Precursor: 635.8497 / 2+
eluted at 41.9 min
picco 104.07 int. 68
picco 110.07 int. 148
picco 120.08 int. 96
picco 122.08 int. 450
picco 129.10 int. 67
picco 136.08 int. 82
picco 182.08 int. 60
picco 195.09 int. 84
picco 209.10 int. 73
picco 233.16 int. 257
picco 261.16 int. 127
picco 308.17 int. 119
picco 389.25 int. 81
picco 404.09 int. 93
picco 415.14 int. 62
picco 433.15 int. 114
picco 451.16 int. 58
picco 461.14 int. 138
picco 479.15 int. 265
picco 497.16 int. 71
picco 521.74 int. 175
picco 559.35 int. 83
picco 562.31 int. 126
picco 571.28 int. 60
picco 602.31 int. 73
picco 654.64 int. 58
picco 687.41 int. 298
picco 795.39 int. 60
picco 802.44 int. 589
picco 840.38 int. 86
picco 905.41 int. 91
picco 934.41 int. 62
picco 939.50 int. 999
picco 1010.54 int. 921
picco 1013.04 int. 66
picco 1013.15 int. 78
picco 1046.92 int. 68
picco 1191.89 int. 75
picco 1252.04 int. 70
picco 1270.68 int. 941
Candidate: FLAHDQAVRTL [99%]
Calculated mass: 1269.6830 Da | Share of listed intensity explained: 63% | Bonds covered: 7 of 10 | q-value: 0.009 | From protein: General transcription factor 3C polypeptide 2 (GTF3C2, Q8WUA4) | Observed mass: 1269.685 Da
Ions assigned:
picco 104.07 int. 68 (unassigned)
picco 110.07 int. 148 (imm(H))
picco 120.08 int. 96 (imm(F))
picco 122.08 int. 450 (unassigned)
picco 129.10 int. 67 (unassigned)
picco 136.08 int. 82 (unassigned)
picco 182.08 int. 60 (unassigned)
picco 195.09 int. 84 (unassigned)
picco 209.10 int. 73 (internal-AH)
picco 233.16 int. 257 (a2)
picco 261.16 int. 127 (b2)
picco 308.17 int. 119 (unassigned)
picco 389.25 int. 81 (y3)
picco 404.09 int. 93 (unassigned)
picco 415.14 int. 62 (unassigned)
picco 433.15 int. 114 (unassigned)
picco 451.16 int. 58 (unassigned)
picco 461.14 int. 138 (unassigned)
picco 479.15 int. 265 (unassigned)
picco 497.16 int. 71 (unassigned)
picco 521.74 int. 175 (unassigned)
picco 559.35 int. 83 (y5)
picco 562.31 int. 126 (y10^2)
picco 571.28 int. 60 (unassigned)
picco 602.31 int. 73 (unassigned)
picco 654.64 int. 58 (unassigned)
picco 687.41 int. 298 (y6)
picco 795.39 int. 60 (unassigned)
picco 802.44 int. 589 (y7)
picco 840.38 int. 86 (unassigned)
picco 905.41 int. 91 (unassigned)
picco 934.41 int. 62 (unassigned)
picco 939.50 int. 999 (y8)
picco 1010.54 int. 921 (y9)
picco 1013.04 int. 66 (unassigned)
picco 1013.15 int. 78 (unassigned)
picco 1046.92 int. 68 (unassigned)
picco 1191.89 int. 75 (unassigned)
picco 1252.04 int. 70 (unassigned)
picco 1270.68 int. 941 (precursor)

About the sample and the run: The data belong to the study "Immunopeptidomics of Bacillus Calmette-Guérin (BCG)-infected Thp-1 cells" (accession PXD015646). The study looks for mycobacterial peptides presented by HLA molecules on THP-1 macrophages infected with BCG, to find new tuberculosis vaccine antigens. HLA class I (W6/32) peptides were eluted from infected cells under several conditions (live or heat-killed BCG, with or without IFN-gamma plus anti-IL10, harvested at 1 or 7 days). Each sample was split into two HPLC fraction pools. Sample conditions: organism: Homo sapiens infected with Mycobacterium bovis BCG; strain: THP-1; material: macrophage-like cells (PMA-differentiated); treatment: infection with BCG-GFP; extract: HLA class I-bound peptides (W6/32 immunoprecipitation); fraction: pooled odd HPLC fractions. Was there a digestion step? No, the peptides were measured without protease treatment. MS/MS acquired on Orbitrap Fusion Lumos.